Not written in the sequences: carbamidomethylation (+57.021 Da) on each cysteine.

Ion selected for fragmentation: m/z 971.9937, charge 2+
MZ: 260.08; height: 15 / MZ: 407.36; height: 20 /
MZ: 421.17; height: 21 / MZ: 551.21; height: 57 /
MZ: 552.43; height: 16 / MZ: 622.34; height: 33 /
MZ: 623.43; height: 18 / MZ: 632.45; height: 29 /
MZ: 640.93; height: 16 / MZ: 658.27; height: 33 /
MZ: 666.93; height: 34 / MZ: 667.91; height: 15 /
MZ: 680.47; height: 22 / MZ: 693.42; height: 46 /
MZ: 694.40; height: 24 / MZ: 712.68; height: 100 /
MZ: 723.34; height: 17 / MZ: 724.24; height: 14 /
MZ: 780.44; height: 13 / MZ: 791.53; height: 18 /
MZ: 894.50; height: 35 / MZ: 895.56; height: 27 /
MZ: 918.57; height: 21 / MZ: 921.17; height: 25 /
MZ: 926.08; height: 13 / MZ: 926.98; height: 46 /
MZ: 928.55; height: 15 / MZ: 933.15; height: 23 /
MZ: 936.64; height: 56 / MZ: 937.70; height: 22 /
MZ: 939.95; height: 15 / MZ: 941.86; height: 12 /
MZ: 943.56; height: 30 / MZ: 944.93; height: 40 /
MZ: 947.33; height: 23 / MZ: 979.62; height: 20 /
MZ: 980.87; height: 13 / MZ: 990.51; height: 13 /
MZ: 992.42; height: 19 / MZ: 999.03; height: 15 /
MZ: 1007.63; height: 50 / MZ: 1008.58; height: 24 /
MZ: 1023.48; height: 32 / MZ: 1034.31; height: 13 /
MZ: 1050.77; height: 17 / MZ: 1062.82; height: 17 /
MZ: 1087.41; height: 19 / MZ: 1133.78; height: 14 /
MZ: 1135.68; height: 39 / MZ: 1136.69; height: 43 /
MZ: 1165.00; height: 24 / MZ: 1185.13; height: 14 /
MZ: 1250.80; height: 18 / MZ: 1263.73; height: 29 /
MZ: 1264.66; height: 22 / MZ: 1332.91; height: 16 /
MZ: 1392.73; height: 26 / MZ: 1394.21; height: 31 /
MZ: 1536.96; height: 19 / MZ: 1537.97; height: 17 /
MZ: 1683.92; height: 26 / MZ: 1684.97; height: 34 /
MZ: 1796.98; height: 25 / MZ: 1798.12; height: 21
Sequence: [Gln->pyro-Glu]-QRGPEAASNIQQCLFLK
P(correct): 99%
Modified residues: cyclisation to pyroglutamate on the N-terminus
Formula: C84H135N25O26S
Monoisotopic mass: 1941.9731 Da
Intensity explained: 55%
Protein: E3 ubiquitin-protein ligase TRIM32 (TRIM32, Q13049)
Position in protein: 343-359
Organism: Homo sapiens
Observed mass: 1941.973 Da
Residues whose order the peaks leave open: Q1-E5
Annotated peaks: y3 (407.36); y5 (680.47); y7 (936.64); y10 (1250.80); y12 (1392.73); b5 (551.21); b6 (622.34); b7 (693.42); b8 (780.44); b9 (894.50); b10 (1007.63); b11 (1135.68); b12 (1263.73); b12^2+ (632.45); b13^2+ (712.68); b14 (1536.96); b15 (1683.92); b16 (1796.98); y6-NH3 (791.53); y7-H2O (918.57); b10-NH3 (990.51); a10 (979.62); b6 13C (623.43); b7 13C (694.40); y7 13C (937.70); b10 13C (1008.58); b12 13C (1264.66); b14 13C (1537.97); b15 13C (1684.97); b16 13C (1798.12)

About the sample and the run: The origin of the sample is Homo sapiens. Sample conditions: strain: 38HK (HPV38 E6/E7-transformed keratinocytes); material: nuclear protein extract; extract: tandem affinity purification (IgG then calmodulin). For digestion, trypsin was used. Instrument = LTQ Orbitrap Elite; fragmentation = CID. Fragments were measured at unit resolution, so match them within 0.5 m/z.